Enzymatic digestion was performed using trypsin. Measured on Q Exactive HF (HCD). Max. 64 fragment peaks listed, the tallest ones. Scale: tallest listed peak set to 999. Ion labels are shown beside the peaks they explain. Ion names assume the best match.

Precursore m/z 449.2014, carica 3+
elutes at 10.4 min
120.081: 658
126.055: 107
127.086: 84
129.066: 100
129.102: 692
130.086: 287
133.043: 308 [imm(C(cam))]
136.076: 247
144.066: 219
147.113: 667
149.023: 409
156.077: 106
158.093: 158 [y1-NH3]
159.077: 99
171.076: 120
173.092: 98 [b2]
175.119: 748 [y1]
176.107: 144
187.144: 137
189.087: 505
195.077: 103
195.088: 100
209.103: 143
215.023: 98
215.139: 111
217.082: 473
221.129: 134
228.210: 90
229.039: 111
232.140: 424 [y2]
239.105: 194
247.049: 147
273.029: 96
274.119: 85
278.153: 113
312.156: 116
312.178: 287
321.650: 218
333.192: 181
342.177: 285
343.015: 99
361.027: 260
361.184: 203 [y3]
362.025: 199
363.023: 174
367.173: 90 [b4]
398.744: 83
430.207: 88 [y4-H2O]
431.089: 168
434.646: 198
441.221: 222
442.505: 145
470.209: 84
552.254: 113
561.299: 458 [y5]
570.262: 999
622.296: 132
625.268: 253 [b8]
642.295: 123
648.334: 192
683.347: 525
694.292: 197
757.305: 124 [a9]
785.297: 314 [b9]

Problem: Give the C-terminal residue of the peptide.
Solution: That is arginine (R).

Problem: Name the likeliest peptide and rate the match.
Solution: ATGHSGGGC(+57.02)ISQ(+0.98)GR
How sure: 99%